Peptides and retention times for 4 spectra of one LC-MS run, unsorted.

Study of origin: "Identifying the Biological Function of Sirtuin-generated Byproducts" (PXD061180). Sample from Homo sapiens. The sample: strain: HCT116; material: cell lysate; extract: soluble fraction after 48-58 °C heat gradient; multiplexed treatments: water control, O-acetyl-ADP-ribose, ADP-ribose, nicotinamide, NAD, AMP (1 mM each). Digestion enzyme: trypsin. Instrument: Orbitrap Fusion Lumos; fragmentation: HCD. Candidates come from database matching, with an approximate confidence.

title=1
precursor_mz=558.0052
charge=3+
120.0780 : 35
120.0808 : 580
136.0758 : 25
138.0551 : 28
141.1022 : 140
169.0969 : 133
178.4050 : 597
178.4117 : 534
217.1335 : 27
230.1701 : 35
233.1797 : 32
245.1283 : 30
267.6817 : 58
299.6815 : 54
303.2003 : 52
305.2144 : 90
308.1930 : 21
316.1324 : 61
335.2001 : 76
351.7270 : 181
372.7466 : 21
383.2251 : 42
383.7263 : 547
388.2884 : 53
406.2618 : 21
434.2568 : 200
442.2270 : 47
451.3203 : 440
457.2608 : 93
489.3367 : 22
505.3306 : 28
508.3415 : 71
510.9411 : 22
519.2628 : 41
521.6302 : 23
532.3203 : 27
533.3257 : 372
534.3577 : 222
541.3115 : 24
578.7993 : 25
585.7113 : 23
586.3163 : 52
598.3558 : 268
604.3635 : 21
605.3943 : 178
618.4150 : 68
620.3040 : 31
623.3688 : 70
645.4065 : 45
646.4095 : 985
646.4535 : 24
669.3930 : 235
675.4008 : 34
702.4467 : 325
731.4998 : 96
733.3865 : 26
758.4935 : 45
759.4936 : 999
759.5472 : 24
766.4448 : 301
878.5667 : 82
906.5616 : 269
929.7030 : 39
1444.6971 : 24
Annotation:
mz,ion
120.0808,imm(F)
141.1022,int PA-CO
169.0969,int PA
217.1335,int FP-CO
245.1283,int FP
267.6817,y2-CH4SO 2+
299.6815,y2 2+
303.2003,y3-CH4SO 2+
305.2144,cleaved tag
316.1324,int PAM[Oxidation]
335.2001,y3 2+
351.7270,y4-CH4SO 2+
383.7263,y4 2+
406.2618,a1
434.2568,b1
451.3203,y1
457.2608,y5 2+
505.3306,a2
533.3257,b2
534.3577,y2-CH4SO
598.3558,y2
605.3943,y3-CH4SO
618.4150,a3
646.4095,b3
669.3930,y3
702.4467,y4-CH4SO
731.4998,a4
759.4936,b4
766.4448,y4
878.5667,a5
906.5616,b5
Putative peptide: [TMTpro]-EVLLFPAM[Oxidation]K[TMTpro] [99%]
Elution time: 71.3 minutes

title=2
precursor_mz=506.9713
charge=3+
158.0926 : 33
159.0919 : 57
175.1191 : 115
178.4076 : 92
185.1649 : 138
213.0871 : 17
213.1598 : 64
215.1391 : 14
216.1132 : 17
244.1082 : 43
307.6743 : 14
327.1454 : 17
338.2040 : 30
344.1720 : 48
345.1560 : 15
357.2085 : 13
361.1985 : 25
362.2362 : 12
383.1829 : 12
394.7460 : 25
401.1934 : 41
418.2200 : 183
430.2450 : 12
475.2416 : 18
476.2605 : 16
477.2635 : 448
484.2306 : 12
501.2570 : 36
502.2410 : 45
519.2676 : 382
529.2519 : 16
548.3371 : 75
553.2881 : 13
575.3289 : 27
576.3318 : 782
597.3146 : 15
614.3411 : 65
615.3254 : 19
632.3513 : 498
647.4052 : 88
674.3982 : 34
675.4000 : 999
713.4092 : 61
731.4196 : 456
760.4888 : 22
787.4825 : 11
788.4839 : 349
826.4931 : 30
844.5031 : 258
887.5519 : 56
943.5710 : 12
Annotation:
mz,ion
158.0926,y1-NH3
159.0919,imm(W)
175.1191,y1
185.1649,int VI-CO
213.1598,int VI
215.1391,int LT
216.1132,int GW-CO
244.1082,int GW
307.6743,y5-H2O 2+
327.1454,int TGW-H2O
344.1720,y2-NH3
345.1560,int TGW
357.2085,y6-H2O 2+
361.1985,y2
362.2362,b1
401.1934,y3-NH3
418.2200,y3
477.2635,b2
501.2570,y4-H2O
502.2410,y4-NH3
519.2676,y4
548.3371,a3
576.3318,b3
614.3411,y5-H2O
615.3254,y5-NH3
632.3513,y5
647.4052,a4
675.4000,b4
713.4092,y6-H2O
731.4196,y6
760.4888,a5
788.4839,b5
826.4931,y7-H2O
844.5031,y7
887.5519,b6
943.5710,y8
Putative peptide: [TMTpro]-GDVVIVLTGWR [99%]
Elution time: 83.9 minutes

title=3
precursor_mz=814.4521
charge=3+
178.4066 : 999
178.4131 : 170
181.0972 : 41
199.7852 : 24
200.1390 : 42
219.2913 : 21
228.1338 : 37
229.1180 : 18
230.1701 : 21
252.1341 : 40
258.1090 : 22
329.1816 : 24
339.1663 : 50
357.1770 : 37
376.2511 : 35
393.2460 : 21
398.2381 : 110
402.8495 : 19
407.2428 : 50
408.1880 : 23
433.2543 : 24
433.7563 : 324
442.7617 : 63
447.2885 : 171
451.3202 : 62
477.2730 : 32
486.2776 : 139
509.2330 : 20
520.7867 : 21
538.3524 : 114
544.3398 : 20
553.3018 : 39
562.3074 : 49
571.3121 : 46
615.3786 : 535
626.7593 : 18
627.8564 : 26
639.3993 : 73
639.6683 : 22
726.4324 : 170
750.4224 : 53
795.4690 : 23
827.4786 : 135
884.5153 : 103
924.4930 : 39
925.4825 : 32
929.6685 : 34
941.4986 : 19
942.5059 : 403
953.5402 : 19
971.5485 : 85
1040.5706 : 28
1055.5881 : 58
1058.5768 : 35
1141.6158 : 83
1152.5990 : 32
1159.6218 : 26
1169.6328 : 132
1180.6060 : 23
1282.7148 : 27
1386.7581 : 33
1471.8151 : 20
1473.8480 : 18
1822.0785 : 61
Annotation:
mz,ion
200.1390,int IN-CO
228.1338,int IN
229.1180,int IN[Deamidated]
329.1816,int TIN
357.1770,int PTAS
376.2511,b1
447.2885,b2
451.3202,y1
538.3524,y2
544.3398,b3
615.3786,b4
639.3993,y3
726.4324,y4
795.4690,b6-H2O
827.4786,y5
884.5153,b7
924.4930,y6-H2O
925.4825,y6-NH3
942.5059,y6
953.5402,b8-H2O
971.5485,b8
1040.5706,b9-H2O
1055.5881,y7
1058.5768,b9
1141.6158,b10-H2O
1152.5990,y8-NH3
1159.6218,b10
1169.6328,y8
1282.7148,y9
1386.7581,b12
Putative peptide: [TMTpro]-AAPAPTASSTININ[Deamidated]TSTSK[TMTpro] [99%]
Elution time: 34.4 minutes

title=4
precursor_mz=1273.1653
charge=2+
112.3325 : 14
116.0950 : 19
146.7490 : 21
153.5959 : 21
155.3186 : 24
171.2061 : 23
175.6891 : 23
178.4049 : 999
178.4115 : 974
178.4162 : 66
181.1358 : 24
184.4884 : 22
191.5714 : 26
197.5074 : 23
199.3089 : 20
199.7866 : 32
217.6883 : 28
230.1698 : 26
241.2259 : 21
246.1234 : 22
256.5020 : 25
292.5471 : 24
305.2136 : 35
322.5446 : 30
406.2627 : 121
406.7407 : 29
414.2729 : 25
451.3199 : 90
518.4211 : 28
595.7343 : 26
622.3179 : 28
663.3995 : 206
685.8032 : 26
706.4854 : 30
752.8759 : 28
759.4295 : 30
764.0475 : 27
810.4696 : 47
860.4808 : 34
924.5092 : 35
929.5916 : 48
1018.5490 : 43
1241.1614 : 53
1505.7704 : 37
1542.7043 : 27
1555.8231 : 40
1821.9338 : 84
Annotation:
mz,ion
305.2136,cleaved tag
406.2627,b1
451.3199,y1
663.3995,y3
759.4295,b4
810.4696,y4
860.4808,b5
924.5092,y5
1018.5490,b7
1241.1614,prec-CH4SO 2+
Putative peptide: [TMTpro]-TPQQTSASQQM[Oxidation]LNFPDK[TMTpro] [99%]
Elution time: 32.6 minutes